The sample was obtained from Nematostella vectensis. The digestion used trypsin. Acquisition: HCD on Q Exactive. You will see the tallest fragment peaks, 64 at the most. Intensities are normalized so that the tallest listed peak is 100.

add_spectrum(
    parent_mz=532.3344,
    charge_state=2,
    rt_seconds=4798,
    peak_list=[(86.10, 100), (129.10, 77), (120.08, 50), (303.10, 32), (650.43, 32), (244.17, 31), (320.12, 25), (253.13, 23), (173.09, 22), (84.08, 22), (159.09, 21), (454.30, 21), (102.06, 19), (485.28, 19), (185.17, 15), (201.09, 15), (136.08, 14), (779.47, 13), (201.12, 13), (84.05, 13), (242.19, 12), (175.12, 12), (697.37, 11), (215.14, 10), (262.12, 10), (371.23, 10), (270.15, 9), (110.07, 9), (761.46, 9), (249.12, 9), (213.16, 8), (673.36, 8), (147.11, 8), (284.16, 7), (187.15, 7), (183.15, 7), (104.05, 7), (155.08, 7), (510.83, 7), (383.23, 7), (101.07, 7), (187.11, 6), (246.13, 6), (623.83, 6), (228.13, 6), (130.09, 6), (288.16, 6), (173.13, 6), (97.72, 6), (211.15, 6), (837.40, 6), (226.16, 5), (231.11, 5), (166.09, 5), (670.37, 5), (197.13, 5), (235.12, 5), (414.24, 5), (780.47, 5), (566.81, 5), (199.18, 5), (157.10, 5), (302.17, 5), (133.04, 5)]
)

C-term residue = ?
Lysine, symbol K.

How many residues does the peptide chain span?
It contains 9 residues.

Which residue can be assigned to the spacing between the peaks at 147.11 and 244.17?
Between the peaks lies a gap of 97.06, matching proline (P), for which the residue mass is 97.05.

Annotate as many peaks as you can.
{"immonium E-H2O": 84.05, "immonium K-NH3": 84.08, "immonium L/I": 86.10, "immonium E": 102.06, "a1": 129.10, "y1-NH3": 130.09, "y1": 147.11, "b1": 157.10, "y2-H2O": 226.16, "y2": 244.17, "b3": 414.24, "y4": 454.30, "y6": 650.43, "y7-H2O": 761.46, "y7": 779.47}

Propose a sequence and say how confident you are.
* (+43.01)-LKEPVPLPK (0.90)